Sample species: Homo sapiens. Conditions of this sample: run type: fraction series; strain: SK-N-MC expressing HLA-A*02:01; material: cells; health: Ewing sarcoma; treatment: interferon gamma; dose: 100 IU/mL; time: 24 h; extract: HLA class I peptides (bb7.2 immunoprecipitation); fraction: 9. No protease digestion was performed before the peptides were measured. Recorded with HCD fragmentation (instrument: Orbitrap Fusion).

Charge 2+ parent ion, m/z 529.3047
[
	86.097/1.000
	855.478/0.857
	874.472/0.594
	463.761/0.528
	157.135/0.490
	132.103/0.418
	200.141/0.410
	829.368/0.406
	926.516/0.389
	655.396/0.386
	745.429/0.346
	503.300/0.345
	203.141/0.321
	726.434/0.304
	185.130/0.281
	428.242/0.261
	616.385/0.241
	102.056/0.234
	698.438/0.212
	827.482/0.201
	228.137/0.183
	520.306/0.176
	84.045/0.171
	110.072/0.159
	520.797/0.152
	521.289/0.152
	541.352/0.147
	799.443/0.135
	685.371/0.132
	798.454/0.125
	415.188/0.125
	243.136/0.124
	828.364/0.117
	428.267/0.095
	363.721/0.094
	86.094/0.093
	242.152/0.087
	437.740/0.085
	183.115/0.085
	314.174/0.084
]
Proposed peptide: RLASLNAEAL
Confidence: 0.99
PTMs: none | Theoretical neutral mass: 1056.5928 Da | Precursor mass error: +2.0 ppm | Cleavages seen: 6 of 9 | Source protein: Bromo adjacent homology domain-containing 1 protein (BAHD1, Q8TBE0) | Observed mass: 1056.595 Da | Stretches of unproven order: R1-S4
Annotation:
[
	86.097/1.000 = immonium L/I
	855.478/0.857 = b8
	874.472/0.594 = ?
	463.761/0.528 = b9(2+)
	157.135/0.490 = ?
	132.103/0.418 = y1
	200.141/0.410 = int(LN-CO)
	829.368/0.406 = ?
	926.516/0.389 = b9
	655.396/0.386 = b6
	745.429/0.346 = ?
	503.300/0.345 = ?
	203.141/0.321 = y2
	726.434/0.304 = b7
	185.130/0.281 = ?
	428.242/0.261 = b8(2+)
	616.385/0.241 = ?
	102.056/0.234 = immonium E
	698.438/0.212 = a7
	827.482/0.201 = a8
	228.137/0.183 = int(LN)
	520.306/0.176 = p-H2O(2+)
	84.045/0.171 = immonium E-H2O
	110.072/0.159 = ?
	520.797/0.152 = p-NH3(2+)
	521.289/0.152 = ?
	541.352/0.147 = b5
	799.443/0.135 = ?
	685.371/0.132 = ?
	798.454/0.125 = ?
	415.188/0.125 = ?
	243.136/0.124 = ?
	828.364/0.117 = ?
	428.267/0.095 = b4
	363.721/0.094 = b7(2+)
	86.094/0.093 = ?
	242.152/0.087 = ?
	437.740/0.085 = ?
	183.115/0.085 = ?
	314.174/0.084 = y3-H2O
]
Likely co-fragmented peptide: ALEELSRQL, 2+, precursor 529.80. Ions: 185.130 [b2], 503.300 [y4], 616.385 [y5], 745.429 [y6], 799.443 [b7], 874.472 [y7]